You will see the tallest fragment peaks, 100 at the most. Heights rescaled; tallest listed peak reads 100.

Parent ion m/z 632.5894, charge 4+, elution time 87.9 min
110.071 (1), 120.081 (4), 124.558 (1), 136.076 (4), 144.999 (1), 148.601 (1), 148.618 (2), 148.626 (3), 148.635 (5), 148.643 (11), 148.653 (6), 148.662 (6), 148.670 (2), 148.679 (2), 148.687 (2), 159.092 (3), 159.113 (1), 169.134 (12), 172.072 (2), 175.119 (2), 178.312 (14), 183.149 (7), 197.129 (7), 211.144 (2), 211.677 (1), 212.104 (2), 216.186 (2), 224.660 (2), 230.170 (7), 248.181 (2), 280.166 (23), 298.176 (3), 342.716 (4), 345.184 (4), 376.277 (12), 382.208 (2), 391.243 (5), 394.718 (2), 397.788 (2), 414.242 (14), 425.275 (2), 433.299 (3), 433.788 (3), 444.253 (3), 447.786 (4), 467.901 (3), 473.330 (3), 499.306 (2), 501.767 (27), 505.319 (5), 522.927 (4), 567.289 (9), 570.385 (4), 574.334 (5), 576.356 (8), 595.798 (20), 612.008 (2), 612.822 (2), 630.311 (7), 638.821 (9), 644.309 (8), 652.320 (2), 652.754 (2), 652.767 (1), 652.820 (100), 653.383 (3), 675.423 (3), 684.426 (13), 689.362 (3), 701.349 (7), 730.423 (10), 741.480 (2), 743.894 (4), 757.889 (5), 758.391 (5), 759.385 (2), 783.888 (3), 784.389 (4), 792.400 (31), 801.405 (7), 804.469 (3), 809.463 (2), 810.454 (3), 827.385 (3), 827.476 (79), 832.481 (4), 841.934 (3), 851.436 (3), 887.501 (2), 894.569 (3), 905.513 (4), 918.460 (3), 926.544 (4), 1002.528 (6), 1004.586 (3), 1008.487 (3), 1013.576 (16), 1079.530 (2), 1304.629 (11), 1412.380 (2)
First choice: [+229.1629]-RGMDVVDMGNPLSVPVGGATLGR - almost certain
Mods: a TMT 6/10/11-plex tag on the N-terminus
Calculated mass: 2526.3250 Da
Matched intensity: 66%
Protein: ATP synthase subunit beta, chloroplastic (atpB, P19366)
Protein positions: 87-109
Protein's organism: Arabidopsis thaliana
Residues whose order the peaks leave open: R1-M3, V16-G22
Fragment annotation:
int. VP-CO	169.134
int. GN	172.072
y1+	175.119
int. PL-CO	183.149
int. VP	197.129
int. PL	211.144
int. NP	212.104
intact tag	230.170
int. PLS-H2O	280.166
int. PLS	298.176
b4++	345.184
int. GNPL	382.208
b5++	394.718
y9++	414.242
b6++	444.253
b7++	501.767
b8++	567.289
b3+	574.334
b9++	595.798
b10-NH3++	644.309
b10++	652.820
b4+	689.362
b11++	701.349
y8+	730.423
b12++	757.889
b12++ isotope	758.391
b13-H2O++	792.400
b13++	801.405
y9-H2O+	809.463
y9-NH3+	810.454
y9+	827.476
b14-H2O++	841.934
b6+	887.501
y10+	926.544
b7+	1002.528
y11+	1013.576
b10+	1304.629
Likely also present: [+229.1629]-VLQNPIVTEVAEK[+229.1629], charge 3, m/z 633.39; its peaks: y1+ 376.277, y2+ 505.319, b3+ 570.385, y3+ 576.356, y4+ 675.423, b4+ 684.426, y5+ 804.469, b6+ 894.569, y6+ 905.513, y7+ 1004.586

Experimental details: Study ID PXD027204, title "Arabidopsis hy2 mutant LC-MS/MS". Sample source (organism): Arabidopsis thaliana. Proteins were proteolysed with trypsin. The fragmentation method was HCD, and the measurements were made on Orbitrap Fusion Lumos.